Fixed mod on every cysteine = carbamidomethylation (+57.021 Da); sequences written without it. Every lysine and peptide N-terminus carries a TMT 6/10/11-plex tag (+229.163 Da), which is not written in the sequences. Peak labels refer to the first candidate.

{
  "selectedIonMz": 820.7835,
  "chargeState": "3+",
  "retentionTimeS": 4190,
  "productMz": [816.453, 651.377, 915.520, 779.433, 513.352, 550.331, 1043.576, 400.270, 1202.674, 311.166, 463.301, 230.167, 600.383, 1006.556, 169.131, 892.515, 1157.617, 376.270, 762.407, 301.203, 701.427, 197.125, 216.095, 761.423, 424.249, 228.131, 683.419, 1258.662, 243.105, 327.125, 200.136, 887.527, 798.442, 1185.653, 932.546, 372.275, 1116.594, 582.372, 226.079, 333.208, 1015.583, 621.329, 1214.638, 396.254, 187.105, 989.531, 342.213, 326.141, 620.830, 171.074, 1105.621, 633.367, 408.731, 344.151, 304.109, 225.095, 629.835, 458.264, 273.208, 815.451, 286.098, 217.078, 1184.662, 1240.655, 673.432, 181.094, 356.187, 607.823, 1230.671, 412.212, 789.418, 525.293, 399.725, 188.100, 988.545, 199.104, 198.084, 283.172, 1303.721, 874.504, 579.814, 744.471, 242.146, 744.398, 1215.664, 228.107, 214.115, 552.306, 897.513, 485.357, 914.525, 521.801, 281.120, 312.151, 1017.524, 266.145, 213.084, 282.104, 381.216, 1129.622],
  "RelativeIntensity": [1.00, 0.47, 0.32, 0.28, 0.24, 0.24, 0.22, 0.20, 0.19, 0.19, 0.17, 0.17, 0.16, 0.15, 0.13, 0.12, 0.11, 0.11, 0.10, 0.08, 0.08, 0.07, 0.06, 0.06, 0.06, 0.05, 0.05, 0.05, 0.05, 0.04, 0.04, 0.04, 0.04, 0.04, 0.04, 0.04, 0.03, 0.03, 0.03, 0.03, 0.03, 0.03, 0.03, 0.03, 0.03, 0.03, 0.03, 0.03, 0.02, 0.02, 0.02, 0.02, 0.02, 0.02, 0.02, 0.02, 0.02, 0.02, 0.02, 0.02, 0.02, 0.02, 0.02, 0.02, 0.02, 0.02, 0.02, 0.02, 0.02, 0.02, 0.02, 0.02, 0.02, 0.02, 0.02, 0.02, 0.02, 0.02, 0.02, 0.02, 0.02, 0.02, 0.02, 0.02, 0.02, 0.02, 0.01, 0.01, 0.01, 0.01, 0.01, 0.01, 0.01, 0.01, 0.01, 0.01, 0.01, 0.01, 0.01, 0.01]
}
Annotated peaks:
376.270 y_1+
463.301 y_2+
550.331 y_3+
651.377 y_4+
779.433 y_5+
892.515 y_6+
1006.556 y_7+
1105.621 y_8+
1202.674 y_9+
1303.721 y_10+
301.203 b_1+
400.270 b_2+
513.352 b_3+
600.383 b_4+
701.427 b_5+
816.453 b_6+
915.520 b_7+
1043.576 b_8+
1157.617 b_9+
1258.662 b_10+
633.367 y_4-H2O+
761.423 y_5-H2O+
762.407 y_5-NH3+
381.216 y_5-H2O++
874.504 y_6-H2O+
988.545 y_7-H2O+
989.531 y_7-NH3+
1184.662 y_9-H2O+
1185.653 y_9-NH3+
582.372 b_4-H2O+
683.419 b_5-H2O+
798.442 b_6-H2O+
897.513 b_7-H2O+
1240.655 b_10-H2O+
273.208 a_1+
372.275 a_2+
485.357 a_3+
673.432 a_5+
887.527 a_7+
1015.583 a_8+
1129.622 a_9+
1230.671 precursor++
169.131 internal PV-CO
181.094 internal TP-H2O
188.100 internal NT-CO
197.125 internal PV
198.084 internal NT-H2O
199.104 internal TP
200.136 internal VQ-CO
214.115 internal VN
216.095 internal NT
217.078 internal TD
228.131 internal VQ
242.146 internal LQ
243.105 internal QN
286.098 internal STD-H2O
304.109 internal STD
311.166 internal PVN
326.141 internal QNT-H2O
344.151 internal QNT
356.187 internal NLQ
412.212 internal NTPV
424.249 internal PVNL
552.306 internal PVNLQ
230.167 whole tag
Interpretation: AVLSTDVQNTPVNLQTSSK (confident, 99%)
Modified residues: only the fixed ones
Calculated monoisotopic mass: 2459.3637 Da
Mass error: -14.2 ppm
Intensity explained: 89%
Cleavages seen: 18 of 18
Source protein: PHD finger protein 21A (Phf21a, Q6ZPK0)
Species: Mus musculus
Residues whose order the peaks leave open: none

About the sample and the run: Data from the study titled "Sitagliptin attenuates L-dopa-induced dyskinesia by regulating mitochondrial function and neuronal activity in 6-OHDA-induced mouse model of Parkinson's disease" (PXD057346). Organism of origin: Mus musculus. The study tests whether sitagliptin, an antidiabetic drug, reduces L-dopa-induced dyskinesia in a mouse model of Parkinson's disease made by unilateral 6-OHDA lesion. Lesioned mice received L-dopa with vehicle or with sitagliptin for 11 days, and striatal proteomes were compared by TMT 11-plex labelling with high-pH fractionation. Sample details: run type: fraction series; material: striatum; mixed conditions: vehicle + L-dopa and sitagliptin + L-dopa; fraction: fraction 07. Protein cleavage by trypsin. The mass spectrometer used was Orbitrap Exploris 240, with HCD as the fragmentation method.